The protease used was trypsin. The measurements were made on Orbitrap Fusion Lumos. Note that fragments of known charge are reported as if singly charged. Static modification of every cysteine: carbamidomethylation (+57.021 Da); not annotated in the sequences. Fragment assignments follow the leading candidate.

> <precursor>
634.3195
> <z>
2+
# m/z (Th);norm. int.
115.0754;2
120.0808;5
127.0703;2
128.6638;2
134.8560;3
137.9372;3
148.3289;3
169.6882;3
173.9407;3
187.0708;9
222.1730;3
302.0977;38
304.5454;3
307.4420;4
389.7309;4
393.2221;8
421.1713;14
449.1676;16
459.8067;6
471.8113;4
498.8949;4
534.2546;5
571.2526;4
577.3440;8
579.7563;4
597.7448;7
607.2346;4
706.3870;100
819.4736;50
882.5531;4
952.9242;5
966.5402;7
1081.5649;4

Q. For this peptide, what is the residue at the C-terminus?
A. Residue: arginine (R).

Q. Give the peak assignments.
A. y_3 +FAR = 393.2221, y_5 +AL = 577.3440, y_6 +E = 706.3870, y_7 +I = 819.4736, y_8 +F = 966.5402, y_9 +D = 1081.5649, b_2 +AD = 187.0708, b_3 +D = 302.0977, b_4 +F = 449.1676, a_4 = 421.1713, immonium F = 120.0808

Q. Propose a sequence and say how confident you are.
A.
1. ADDFIEALFAR (99%)